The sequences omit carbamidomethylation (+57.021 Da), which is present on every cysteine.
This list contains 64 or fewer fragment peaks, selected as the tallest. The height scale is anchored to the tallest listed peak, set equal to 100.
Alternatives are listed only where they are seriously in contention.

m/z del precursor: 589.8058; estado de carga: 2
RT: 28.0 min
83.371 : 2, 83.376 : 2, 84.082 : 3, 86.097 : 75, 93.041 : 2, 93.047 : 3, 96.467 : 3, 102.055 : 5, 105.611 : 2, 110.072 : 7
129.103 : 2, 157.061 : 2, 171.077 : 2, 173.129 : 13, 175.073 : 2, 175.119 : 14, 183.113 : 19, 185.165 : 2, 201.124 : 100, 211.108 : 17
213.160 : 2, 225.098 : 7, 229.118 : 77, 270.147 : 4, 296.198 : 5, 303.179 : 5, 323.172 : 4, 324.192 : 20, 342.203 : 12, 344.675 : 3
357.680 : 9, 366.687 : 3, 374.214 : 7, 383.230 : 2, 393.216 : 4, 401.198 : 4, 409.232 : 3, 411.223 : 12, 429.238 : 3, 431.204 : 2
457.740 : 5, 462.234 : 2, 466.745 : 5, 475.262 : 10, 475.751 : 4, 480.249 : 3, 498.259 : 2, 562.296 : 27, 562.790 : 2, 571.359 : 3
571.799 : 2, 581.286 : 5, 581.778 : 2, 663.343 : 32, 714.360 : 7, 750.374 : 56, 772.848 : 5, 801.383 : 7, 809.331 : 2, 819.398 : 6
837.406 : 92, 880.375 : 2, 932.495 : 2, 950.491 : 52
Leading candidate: EVLSSTSTAQR (prob. 0.99)
Modified residues: none
Formula: C47H83N15O20
Theoretical neutral mass: 1177.5939 Da
Precursor mass error: +2.7 ppm
Share of listed intensity explained: 81%
Cleavages seen: 9 of 10
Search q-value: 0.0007
From protein: Lam-1 (WBGene00098403, A0A2A6CB13)
Organism: Pristionchus pacificus
Measured neutral mass: 1177.597 Da
Residues the ladder does not order: E1-V2
Fragment annotation: 175.119 (y(1)), 303.179 (y(2)), 374.214 (y(3)), 475.262 (y(4)), 562.296 (y(5)), 663.343 (y(6)), 750.374 (y(7)), 837.406 (y(8)), 950.491 (y(9)), 475.751 (y(9) 2+), 229.118 (b(2)), 342.203 (b(3)), 429.238 (b(4)), 323.172 (y(6)-H2O 2+), 366.687 (y(7)-H2O 2+), 819.398 (y(8)-H2O), 466.745 (y(9)-H2O 2+), 211.108 (b(2)-H2O), 324.192 (b(3)-H2O), 411.223 (b(4)-H2O), 498.259 (b(5)-H2O), 102.055 (a(1)), 201.124 (a(2)), 581.286 (precursor-NH3 2+), 157.061 (int. SS-H2O), 175.073 (int. SS), 185.165 (int. VL-CO), 213.160 (int. VL), 86.097 (Imm-L/I)

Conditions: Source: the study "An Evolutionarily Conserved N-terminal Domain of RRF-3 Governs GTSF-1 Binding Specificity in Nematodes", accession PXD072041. Organisms in this study: Caenorhabditis briggsae and Pristionchus pacificus. The sample: material: whole animals (gravid adults); genotype: wild type; treatment: IgG control (rabbit IgG); time: adult; extract: immunoprecipitation. Protease used: trypsin. Measured on Q Exactive Plus (HCD).